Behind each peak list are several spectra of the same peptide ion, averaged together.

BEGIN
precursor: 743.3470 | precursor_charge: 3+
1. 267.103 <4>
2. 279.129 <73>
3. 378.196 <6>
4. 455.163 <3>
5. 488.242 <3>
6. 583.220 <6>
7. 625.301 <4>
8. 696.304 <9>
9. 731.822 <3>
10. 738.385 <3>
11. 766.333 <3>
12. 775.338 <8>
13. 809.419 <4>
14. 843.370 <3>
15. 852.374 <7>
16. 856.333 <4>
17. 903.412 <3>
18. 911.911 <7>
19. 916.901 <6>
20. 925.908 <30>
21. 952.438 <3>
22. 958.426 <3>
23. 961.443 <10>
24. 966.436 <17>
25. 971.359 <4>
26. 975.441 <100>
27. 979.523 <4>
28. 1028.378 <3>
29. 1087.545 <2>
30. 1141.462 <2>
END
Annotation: 279.13 -> y2 +PY; 378.20 -> y3 +V; 1087.55 -> y10; 267.10 -> b2 +EH; 455.16 -> b4 +GM; 583.22 -> b6 +GA; 696.30 -> b7 +I; 856.33 -> b8 +C(+57.02); 971.36 -> b9 +N(+0.98); 1028.38 -> b10 +G; 1141.46 -> b11 +I; 731.82 -> b14^2 +ALH; 775.34 -> b15^2 +S; 852.37 -> b17^2 +PG; 925.91 -> b18^2 +F; 975.44 -> b19^2 +V; 766.33 -> b15-18^2; 843.37 -> b17-18^2; 916.90 -> b18-18^2; 966.44 -> b19-18^2
Proposed peptide: EHGMGAIC(+57.02)N(+0.98)GIALHSPGFVPY
Estimated probability: 0.99
Competing matches: -
Elemental formula: C99H146N26O29S2 | Monoisotopic mass: 2227.0190 Da | Intensity explained: 87% | Backbone bonds with an ion: 13 of 20 | Order not shown by the fragments: E1-H2, G3-M4, G5-A6, A12-H14, P16-G17, P20-Y21

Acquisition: Source species: Zea mays. Fragmentation method: CID.